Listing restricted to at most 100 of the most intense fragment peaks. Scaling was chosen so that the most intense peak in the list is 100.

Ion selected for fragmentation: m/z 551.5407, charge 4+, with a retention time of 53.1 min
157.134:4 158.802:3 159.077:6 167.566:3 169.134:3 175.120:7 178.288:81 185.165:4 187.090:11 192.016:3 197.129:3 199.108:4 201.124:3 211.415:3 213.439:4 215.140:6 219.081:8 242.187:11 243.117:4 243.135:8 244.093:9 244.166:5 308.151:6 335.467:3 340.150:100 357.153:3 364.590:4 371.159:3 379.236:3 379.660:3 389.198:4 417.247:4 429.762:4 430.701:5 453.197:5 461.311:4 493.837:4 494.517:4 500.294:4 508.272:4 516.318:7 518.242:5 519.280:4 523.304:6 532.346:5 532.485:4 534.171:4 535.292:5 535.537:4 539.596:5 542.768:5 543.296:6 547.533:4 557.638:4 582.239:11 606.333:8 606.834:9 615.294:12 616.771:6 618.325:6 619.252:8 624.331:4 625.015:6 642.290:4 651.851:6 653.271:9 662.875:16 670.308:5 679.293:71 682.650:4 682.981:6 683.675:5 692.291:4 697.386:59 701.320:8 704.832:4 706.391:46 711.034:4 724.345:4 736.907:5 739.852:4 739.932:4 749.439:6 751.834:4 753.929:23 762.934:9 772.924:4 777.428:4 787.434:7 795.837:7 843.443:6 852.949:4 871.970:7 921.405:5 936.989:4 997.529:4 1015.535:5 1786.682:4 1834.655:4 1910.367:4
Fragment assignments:
157.13 → a(2)
169.13 → int. PV-CO
175.12 → y(1)
197.13 → int. PV
201.12 → int. LS
308.15 → y(5)-CH4SO^2+
340.15 → y(5)^2+
389.20 → y(3)-CH4SO
453.20 → y(3)
508.27 → b(9)^2+
518.24 → y(4)-CH4SO
582.24 → y(4)
606.33 → b(11)^2+
606.83 → b(11)^2+ 13C
615.29 → y(5)-CH4SO
662.88 → b(12)^2+
679.29 → y(5)
697.39 → b(13)-H2O^2+
706.39 → b(13)^2+
749.44 → a(7)
753.93 → b(14)-H2O^2+
762.93 → b(14)^2+
777.43 → b(7)
997.53 → b(9)-H2O
1015.54 → b(9)
Candidate sequences:
* IAIHLNDTHPVLSIPEM[+15.9949]MR	50%
* IAIHLNDTHPVLSIPEMM[+15.9949]R	50%
The fragments leave the site open.
Protein match: Glycogen phosphorylase (glgP, P0AC86) | Protein positions: 315-333 | Taxon: Escherichia coli

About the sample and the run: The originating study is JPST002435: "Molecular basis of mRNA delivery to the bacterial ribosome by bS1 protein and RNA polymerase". The sample originates from Escherichia coli. Sample details: fraction: peptide SEC fraction 8. Digestion protease: trypsin. Acquisition: HCD on Orbitrap Fusion Lumos.